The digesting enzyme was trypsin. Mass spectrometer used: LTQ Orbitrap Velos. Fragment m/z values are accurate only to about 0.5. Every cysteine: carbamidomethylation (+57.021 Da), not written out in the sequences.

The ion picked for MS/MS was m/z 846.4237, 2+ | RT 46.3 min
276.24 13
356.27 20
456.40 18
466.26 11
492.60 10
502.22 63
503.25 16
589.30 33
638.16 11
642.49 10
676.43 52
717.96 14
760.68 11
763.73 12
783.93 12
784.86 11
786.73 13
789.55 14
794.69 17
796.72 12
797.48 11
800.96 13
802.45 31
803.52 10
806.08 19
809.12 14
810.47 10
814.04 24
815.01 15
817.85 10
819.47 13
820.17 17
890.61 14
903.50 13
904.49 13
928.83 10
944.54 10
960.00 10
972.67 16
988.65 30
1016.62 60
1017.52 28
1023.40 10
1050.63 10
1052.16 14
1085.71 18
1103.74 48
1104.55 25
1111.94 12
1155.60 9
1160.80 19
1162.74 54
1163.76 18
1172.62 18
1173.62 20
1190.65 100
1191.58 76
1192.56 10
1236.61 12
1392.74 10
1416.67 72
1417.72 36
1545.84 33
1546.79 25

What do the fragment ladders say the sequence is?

With m/z 846.4237 and charge 2+, the precursor has a neutral mass of 1690.833 Da.

The y-ion series, read from the C-terminus, with a start of 19.018 (water plus a proton):
y2 276.24: +257.22 = a mass that would fit A + W, or C(+57.02) + P, or E + K/Q, or R + T
y4 502.22: +225.98 = a mass that would fit E + P, or L/I + L/I
y5 589.30: +87.08 = S
y6 676.43: +87.13 = S
y7 789.55: +113.12 = L/I
y8 890.61: +101.06 = T
y9 1050.63: +160.02 = C(+57.02)
y10 1236.61: +185.98 = W
y11 1392.74: +156.13 = R
The whole peptide (MH+) lies 299.10 above the last y ion, matching a mass that would fit L/I + W

Beginning at a proton (1.007), read the b ions from the N-terminus:
b? 456.40: +455.39 = an unresolved gap
b? 642.49: +186.09 = W
b? 802.45: +159.96 = C(+57.02)
b? 903.50: +101.05 = T
b? 1016.62: +113.12 = L/I
b? 1103.74: +87.12 = S
b? 1190.65: +86.91 = S
b? 1416.67: +226.02 = a mass that would fit E + P, or L/I + L/I
b? 1545.84: +129.17 = E
Last b ion to MH+ minus water: 127.99 = K/Q

The steps fix {299.10}RWCTLSS{226.02}E(K/Q), where a mass stands for residues that they leave open. L = Leu or Ile.

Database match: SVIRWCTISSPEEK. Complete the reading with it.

Gap 299.10 -> SVI (299.185)
Gap 226.02 -> PE (226.095)
The whole peptide comes to 1690.835 Da, against 1690.833 measured.

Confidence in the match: 0.99
Peak labels:
- 1190.65: b10
- 1191.58: b10 13C
- 1416.67: b12
- 502.22: y4
- 1016.62: b8
- 676.43: y6
- 1103.74: b9
- 1417.72: b12 13C
- 1545.84: b13
- 589.30: y5
- 802.45: b6
- 988.65: a8
- 1017.52: b8 13C
- 1104.55: b9 13C
- 1546.79: b13 13C
- 1173.62: b10-NH3
- 456.40: b4
- 1172.62: b10-H2O
- 1085.71: b9-H2O
- 503.25: y4 13C
- 890.61: y8
- 789.55: y7
- 903.50: b7
- 276.24: y2
- 1236.61: y10
- 642.49: b5
- 803.52: b6 13C
- 1050.63: y9
- 1392.74: y11